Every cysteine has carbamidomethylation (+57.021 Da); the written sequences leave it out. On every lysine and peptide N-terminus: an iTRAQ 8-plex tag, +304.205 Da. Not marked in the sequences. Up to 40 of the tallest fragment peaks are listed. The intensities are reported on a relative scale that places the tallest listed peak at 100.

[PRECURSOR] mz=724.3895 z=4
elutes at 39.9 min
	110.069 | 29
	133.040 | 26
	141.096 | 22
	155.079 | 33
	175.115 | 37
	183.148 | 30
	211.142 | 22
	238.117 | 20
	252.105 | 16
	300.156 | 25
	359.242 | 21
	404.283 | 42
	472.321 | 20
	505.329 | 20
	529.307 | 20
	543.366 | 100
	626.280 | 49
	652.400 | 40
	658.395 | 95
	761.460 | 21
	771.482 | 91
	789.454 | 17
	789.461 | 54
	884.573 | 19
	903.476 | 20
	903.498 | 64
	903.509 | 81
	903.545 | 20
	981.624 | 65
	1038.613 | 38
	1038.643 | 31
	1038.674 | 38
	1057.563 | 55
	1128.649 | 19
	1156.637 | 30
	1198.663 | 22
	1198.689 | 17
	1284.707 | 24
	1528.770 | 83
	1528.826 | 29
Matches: {"VTFHNPGVQEDPACGPLLDAIAIR": 0.99}
Mods: only the fixed ones; Theoretical neutral mass: 2893.5063 Da; Matched intensity: 65%; Backbone bonds with an ion: 18 of 23; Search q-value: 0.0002; Measured neutral mass: 2893.529 Da
Peak labels: {"359.242": "y3", "472.321": "y4", "543.366": "y5", "658.395": "y6", "771.482": "y7", "884.573": "y8", "981.624": "y9", "1038.643": "y10", "1198.663": "y11", "404.283": "b1", "505.329": "b2", "652.400": "b3", "789.454": "b4", "903.498": "b5", "1057.563": "b7", "1156.637": "b8", "1284.707": "b9", "1528.770": "b11", "761.460": "a4", "1128.649": "a8", "300.156": "internal LDA", "626.280": "internal PGVQED", "110.069": "H immonium"}

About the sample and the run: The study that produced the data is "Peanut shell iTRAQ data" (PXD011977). Species sampled: Arachis hypogaea. Recorded for this sample: run type: fraction series; material: shell; extract: high-pH reversed-phase peptide fraction; itraq channels: mixed treatment conditions. Digestion was done with trypsin. Analysis was carried out on TripleTOF 5600.